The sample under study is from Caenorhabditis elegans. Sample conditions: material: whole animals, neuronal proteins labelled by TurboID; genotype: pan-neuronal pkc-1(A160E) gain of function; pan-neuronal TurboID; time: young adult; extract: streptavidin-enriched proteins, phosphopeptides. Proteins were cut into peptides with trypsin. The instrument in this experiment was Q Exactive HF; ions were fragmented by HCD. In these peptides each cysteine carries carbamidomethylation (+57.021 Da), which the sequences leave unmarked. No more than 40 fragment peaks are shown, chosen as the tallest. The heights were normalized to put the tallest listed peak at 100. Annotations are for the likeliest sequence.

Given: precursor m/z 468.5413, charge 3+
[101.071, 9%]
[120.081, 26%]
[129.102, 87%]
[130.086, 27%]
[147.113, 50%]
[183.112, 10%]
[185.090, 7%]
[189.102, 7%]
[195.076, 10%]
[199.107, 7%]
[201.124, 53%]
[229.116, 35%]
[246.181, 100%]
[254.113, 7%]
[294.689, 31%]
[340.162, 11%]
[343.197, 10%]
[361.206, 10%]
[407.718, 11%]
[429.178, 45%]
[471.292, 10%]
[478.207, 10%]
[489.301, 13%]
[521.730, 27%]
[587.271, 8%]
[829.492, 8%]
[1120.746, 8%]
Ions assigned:
y1 +K: 147.113
y2 +V: 246.181
y3 +D: 361.206
y4 +K: 489.301
y5++ +V: 294.689
y1-H2O: 129.102
y1-NH3: 130.086
y3-H2O: 343.197
y4-H2O: 471.292
y7-H2O++: 407.718
a1: 101.071
immonium F: 120.081
Suggested sequence: QES(+79.97)FEDVKDVK
Confidence: very strong, 99%
Molecular formula: C57H91N14O25P | Monoisotopic mass: 1402.6017 Da | Matched intensity: 60% | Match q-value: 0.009 | Protein: Transcription factor sma-9 (sma-9, Q7JM44) | Taxon: Caenorhabditis elegans